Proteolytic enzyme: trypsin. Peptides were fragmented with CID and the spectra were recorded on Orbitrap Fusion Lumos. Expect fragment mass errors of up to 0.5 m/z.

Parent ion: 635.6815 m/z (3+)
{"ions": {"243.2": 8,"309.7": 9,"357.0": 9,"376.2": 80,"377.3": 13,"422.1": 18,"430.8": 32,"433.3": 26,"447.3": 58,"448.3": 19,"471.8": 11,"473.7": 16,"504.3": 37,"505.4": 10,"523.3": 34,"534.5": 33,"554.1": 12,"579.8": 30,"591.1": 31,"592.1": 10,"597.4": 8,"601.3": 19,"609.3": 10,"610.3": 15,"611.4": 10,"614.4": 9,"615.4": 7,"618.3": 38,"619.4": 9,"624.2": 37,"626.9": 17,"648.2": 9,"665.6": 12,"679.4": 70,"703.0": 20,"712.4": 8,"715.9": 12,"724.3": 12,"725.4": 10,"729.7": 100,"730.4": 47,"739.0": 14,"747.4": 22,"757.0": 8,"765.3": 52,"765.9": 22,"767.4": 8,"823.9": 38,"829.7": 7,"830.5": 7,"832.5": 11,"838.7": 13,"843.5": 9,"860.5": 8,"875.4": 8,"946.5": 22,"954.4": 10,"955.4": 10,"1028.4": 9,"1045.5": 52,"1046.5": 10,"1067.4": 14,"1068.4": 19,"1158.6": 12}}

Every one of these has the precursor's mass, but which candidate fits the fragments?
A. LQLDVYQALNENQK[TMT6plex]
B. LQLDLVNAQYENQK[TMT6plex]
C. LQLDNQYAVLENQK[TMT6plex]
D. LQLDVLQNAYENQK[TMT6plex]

C
Match counts for b and y ions: 11 for A, 7 for B, 14 for C and 7 for D.

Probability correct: 99%
Interpreted peaks: y1 at 376.2 | b13(2+) at 765.3 | b9 at 1045.5 | y3 at 618.3 | y2 at 504.3 | b9(2+) at 523.3 | y5(2+) at 430.8 | b10(2+) at 579.8 | b8 at 946.5 | y4 at 747.4 | y3-NH3 at 601.3 | b8(2+) at 473.7 | y1+i at 377.3 | b10 at 1158.6 | y12(2+) at 832.5 | b9+i at 1046.5 | y2+i at 505.4 | y3(2+) at 309.7 | y3+i at 619.4 | y5-NH3 at 843.5 | b7 at 875.4 | y5 at 860.5 | b6 at 712.4 | y8(2+) at 597.4